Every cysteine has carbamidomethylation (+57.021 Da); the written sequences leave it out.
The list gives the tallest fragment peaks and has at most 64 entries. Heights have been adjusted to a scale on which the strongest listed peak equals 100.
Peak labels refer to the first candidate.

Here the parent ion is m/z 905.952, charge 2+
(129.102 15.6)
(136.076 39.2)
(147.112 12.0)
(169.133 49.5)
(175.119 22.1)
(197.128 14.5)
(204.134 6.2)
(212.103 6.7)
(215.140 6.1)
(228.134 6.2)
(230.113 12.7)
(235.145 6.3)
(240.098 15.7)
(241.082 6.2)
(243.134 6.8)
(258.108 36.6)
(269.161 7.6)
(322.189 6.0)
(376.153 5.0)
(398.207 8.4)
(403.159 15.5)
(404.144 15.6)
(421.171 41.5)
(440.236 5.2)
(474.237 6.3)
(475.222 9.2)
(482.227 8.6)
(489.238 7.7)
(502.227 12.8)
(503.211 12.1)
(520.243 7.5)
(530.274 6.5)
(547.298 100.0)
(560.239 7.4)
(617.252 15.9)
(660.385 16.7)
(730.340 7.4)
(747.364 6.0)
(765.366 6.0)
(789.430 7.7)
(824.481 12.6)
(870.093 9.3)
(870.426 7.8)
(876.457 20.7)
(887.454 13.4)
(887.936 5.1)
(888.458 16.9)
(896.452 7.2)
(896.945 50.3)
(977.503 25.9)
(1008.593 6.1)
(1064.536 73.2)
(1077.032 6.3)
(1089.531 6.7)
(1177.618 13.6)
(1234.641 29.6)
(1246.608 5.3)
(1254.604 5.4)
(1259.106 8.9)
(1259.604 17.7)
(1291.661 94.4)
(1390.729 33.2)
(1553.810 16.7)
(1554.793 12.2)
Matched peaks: y1 = 175.12, y2 = 322.19, y4 = 547.30, y5 = 660.39, y6 = 789.43, y7 = 876.46, y8 = 977.50, y9 = 1064.54, y10 = 1177.62, y11 = 1234.64, y12 = 1291.66, y13 = 1390.73, y14 = 1553.81, b2 = 258.11, b3 = 421.17, b4 = 520.24, b7 = 747.36, y4-NH3 = 530.27, b2-H2O = 240.10, b2-NH3 = 241.08, b3-H2O = 403.16, b3-NH3 = 404.14, b4-H2O = 502.23, b4-NH3 = 503.21, b5-NH3 = 560.24, b6-NH3 = 617.25, b7-NH3 = 730.34, a2 = 230.11, precursor-H2O++ = 896.95, internal-EI-CO = 215.14, internal-GGL = 228.13, internal-EI = 243.13, Y immonium = 136.08
Possible peptides: {"QEYVGGLSTSEIPQFR": "99%"}
Mods: none
Calculated monoisotopic mass: 1809.8897 Da
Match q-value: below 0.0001
Measured neutral mass: 1809.889 Da
Stretches of unproven order: Q1-E2, P13-Q14

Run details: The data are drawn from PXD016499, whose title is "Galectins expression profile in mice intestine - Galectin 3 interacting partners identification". The sample was obtained from Mus musculus. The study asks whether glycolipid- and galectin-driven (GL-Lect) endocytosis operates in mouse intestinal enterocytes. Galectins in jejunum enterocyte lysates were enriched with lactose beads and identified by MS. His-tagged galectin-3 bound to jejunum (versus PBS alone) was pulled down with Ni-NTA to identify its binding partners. Recorded for this sample: strain: C57BL/6; material: jejunum enterocytes. Digest: trypsin. The data were collected using HCD fragmentation.